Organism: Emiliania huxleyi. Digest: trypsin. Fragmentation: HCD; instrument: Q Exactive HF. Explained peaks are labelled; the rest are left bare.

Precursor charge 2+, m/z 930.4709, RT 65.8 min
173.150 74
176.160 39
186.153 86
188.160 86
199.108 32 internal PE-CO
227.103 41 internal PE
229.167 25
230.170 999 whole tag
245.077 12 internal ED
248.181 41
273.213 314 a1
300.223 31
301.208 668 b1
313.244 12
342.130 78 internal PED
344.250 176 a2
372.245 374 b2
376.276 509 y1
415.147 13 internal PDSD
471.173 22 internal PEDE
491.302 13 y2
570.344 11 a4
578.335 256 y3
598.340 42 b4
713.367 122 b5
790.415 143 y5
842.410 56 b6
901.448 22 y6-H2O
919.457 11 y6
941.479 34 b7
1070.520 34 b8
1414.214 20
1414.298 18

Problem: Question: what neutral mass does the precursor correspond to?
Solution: Neutral mass = 2 × (m/z − 1.00728) = 1858.927 Da.

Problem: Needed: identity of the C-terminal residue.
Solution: Lysine, symbol K.

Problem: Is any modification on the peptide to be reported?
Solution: Yes, this peptide has a TMT 6/10/11-plex tag on the N-terminus and a TMT 6/10/11-plex tag on K13.

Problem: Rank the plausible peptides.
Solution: [+229.1629]-AAPEDEVEPDSDK[+229.1629]
How sure: 99%